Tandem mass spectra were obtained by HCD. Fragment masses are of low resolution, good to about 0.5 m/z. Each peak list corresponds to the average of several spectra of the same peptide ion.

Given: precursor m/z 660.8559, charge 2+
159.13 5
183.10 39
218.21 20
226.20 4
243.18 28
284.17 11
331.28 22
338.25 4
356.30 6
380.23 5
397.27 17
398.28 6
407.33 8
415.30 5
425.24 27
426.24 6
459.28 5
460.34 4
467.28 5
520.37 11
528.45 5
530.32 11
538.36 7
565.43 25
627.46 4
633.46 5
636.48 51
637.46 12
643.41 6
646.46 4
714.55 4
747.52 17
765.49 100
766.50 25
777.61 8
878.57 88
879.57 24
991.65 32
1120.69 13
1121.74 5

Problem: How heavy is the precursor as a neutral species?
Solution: 1319.697 Da, the result of (m/z minus 1.00728) times 2.

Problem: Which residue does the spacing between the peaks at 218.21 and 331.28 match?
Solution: The separation is 113.07, consistent with leucine or isoleucine (L/I) at residue mass 113.08.

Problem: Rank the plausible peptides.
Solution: EAELLEASFLAK [99%]

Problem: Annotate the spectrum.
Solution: 183.10 = b2-H2O; 218.21 = y2; 331.28 = y3; 415.30 = a4; 425.24 = b4-H2O; 528.45 = a5; 538.36 = b5-H2O; 565.43 = y5; 636.48 = y6; 637.46 = y6 M+1; 747.52 = y7-H2O; 765.49 = y7; 766.50 = y7 M+1; 878.57 = y8; 879.57 = y8 M+1; 991.65 = y9; 1120.69 = y10; 1121.74 = y10 M+1

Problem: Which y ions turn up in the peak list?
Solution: y2, y3, y5, y6, y7, y8, y9 and y10.

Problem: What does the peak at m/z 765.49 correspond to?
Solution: That's y7 at m/z 765.49, in other words the last 7 residues (EASFLAK), charge 1+.

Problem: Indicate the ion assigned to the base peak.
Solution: At m/z 765.49: y7, corresponding to the last 7 residues (EASFLAK), charge 1+.